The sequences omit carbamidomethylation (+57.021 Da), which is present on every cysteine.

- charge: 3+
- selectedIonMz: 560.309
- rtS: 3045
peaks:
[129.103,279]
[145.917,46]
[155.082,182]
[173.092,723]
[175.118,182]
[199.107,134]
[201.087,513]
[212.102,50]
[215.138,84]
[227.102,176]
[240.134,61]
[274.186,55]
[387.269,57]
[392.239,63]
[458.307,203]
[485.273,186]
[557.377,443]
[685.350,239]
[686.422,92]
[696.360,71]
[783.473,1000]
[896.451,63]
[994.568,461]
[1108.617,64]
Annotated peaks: 175.118 y1 +R; 274.186 y2 +V; 387.269 y3 +L; 458.307 y4 +A; 557.377 y5 +V; 686.422 y6 +E; 783.473 y7 +P; 392.239 y7++; 994.568 y9 +PN; 1108.617 y10 +N; 201.087 b2 +AE; 685.350 b6; 896.451 b8 +PN; 173.092 a2; 199.107 PE-CO internal; 212.102 NP internal; 227.102 PE internal; 485.273 LEKN internal
Assignment: AELEKNPNPEVALVR (confident, 99%)
Monoisotopic mass: 1677.9050 Da | Matched intensity: 87% | Backbone bonds with an ion: 10 of 14 | Measured neutral mass: 1677.905 Da

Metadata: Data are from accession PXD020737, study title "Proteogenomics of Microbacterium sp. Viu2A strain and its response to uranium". Origin (species): Microbacterium sp. Sample conditions: strain: Viu2A. Enzymatic digestion was performed using trypsin. Acquisition instrument: Q Exactive HF.